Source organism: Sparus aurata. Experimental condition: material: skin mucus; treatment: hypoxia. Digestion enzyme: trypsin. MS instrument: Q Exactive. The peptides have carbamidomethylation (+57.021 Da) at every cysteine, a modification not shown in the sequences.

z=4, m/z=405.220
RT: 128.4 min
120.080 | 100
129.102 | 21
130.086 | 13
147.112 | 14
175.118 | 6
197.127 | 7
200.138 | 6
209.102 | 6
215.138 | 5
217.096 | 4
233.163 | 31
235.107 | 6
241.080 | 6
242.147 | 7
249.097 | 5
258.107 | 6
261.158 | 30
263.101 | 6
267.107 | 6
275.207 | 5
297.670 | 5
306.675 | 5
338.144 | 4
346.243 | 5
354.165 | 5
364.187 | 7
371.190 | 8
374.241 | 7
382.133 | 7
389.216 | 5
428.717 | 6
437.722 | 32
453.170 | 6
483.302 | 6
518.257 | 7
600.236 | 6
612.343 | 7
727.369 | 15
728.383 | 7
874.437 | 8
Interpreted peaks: y1+ at 147.11, y2+ at 275.21, y3+ at 346.24, y4+ at 483.30, y5+ at 612.34, y5++ at 306.68, y6+ at 727.37, y6++ at 364.19, y7+ at 874.44, y7++ at 437.72, b2+ at 261.16, b3+ at 374.24, y1-H2O+ at 129.10, y1-NH3+ at 130.09, y5-H2O++ at 297.67, y7-H2O++ at 428.72, a2+ at 233.16, internal-AK at 200.14, internal-HA at 209.10, internal-FD-CO at 235.11, internal-LQ at 242.15, internal-EH-H2O at 249.10, internal-QE at 258.11, internal-FD at 263.10, internal-EH at 267.11, internal-EHA at 338.14, internal-LQE at 371.19, internal-DEH at 382.13, internal-FLQ at 389.22, internal-DEHA at 453.17, internal-FLQE at 518.26, Imm-F at 120.08
Candidates, best first:
#1 IFLQEIFDEHAKK - 99%
Mods: none | Chemical formula: C76H116N18O21 | Theoretical neutral mass: 1616.8562 Da | Cleavages seen: 9 of 12 | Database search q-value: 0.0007 | Species: Sparus aurata | Neutral mass: 1616.851 Da | Order taken from the database: I1-F2, Q4-I6